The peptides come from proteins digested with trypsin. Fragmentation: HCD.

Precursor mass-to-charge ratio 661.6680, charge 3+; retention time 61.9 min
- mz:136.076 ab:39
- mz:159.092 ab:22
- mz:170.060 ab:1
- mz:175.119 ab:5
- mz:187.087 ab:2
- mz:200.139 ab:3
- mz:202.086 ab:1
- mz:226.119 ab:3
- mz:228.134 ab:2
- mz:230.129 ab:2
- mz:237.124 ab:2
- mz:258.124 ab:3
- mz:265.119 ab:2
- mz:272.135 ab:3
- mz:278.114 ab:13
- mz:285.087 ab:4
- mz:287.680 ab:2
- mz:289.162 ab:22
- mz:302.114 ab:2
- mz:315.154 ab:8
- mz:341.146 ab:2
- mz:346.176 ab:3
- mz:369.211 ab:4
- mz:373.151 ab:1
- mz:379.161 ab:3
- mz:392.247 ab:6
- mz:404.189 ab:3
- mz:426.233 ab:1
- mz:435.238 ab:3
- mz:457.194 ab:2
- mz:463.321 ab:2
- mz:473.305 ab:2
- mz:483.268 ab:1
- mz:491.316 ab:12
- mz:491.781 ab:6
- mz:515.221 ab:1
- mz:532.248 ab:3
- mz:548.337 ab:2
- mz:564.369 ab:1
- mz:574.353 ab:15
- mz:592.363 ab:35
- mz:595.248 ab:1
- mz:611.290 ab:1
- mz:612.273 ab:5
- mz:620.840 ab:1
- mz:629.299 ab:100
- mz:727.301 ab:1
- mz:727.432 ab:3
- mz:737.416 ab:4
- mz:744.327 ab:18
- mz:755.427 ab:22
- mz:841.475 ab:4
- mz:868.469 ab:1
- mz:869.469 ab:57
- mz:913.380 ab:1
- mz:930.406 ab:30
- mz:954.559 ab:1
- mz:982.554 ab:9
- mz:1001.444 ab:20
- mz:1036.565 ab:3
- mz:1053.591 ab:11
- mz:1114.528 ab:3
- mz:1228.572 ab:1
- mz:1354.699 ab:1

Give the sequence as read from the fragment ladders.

Since the precursor at m/z 661.6680 has charge 3+, its neutral mass is 1981.982 Da.

y series read C-terminus first; origin at water plus a proton (19.018):
y1 175.119: +156.101 = R
y2 289.162: +114.043 = N
y3 404.189: +115.027 = D
y4 532.248: +128.059 = Q
y5 629.299: +97.051 = P
y6 744.327: +115.028 = D
y7 930.406: +186.079 = W
y8 1001.444: +71.038 = A
y9 1114.528: +113.084 = L/I
y10 1228.572: +114.044 = N
Intact peptide (MH+) less the final y ion: 754.42 = residues left unassigned

For the b series, read from the N-terminus and start from a proton (1.007):
b1 392.247: +391.240 = S with the terminal +304.21
b2 491.316: +99.069 = V
b3 592.363: +101.047 = T
b4 755.427: +163.064 = Y
b5 869.469: +114.042 = N
b6 982.554: +113.085 = L/I
b7 1053.591: +71.037 = A
b9 1354.699: +301.108 = possibly D + W

We match the spectrum to (+304.21)-SVTYNLAWDPQDNR, calculated mass 1981.982 Da. The mass differences alone cannot distinguish L from I.

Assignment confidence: 99%
Peak identities: 136.076 Imm-Y | 159.092 Imm-W | 175.119 y1 | 200.139 int NL-CO | 226.119 int PQ | 228.134 int NL | 230.129 int AW-CO | 237.124 int TY-CO | 258.124 int AW | 265.119 int TY | 272.135 y2-NH3 | 278.114 int YN | 289.162 y2 | 302.114 int WD | 315.154 y5^2 | 341.146 int DPQ | 373.151 int AWD | 379.161 int TYN | 392.247 b1 | 404.189 y3 | 457.194 y7-NH3^2 | 463.321 a2 | 473.305 b2-H2O | 491.316 b2 | 515.221 y4-NH3 | 532.248 y4 | 564.369 a3 | 574.353 b3-H2O | 592.363 b3 | 611.290 y5-H2O | 612.273 y5-NH3 | 629.299 y5 | 727.301 y6-NH3 | 727.432 a4 | 737.416 b4-H2O | 744.327 y6 | 755.427 b4 | 841.475 a5 | 869.469 b5 | 913.380 y7-NH3 | 930.406 y7 | 954.559 a6 | 982.554 b6 | 1001.444 y8 | 1036.565 b7-NH3 | 1053.591 b7 | 1114.528 y9 | 1228.572 y10 | 1354.699 b9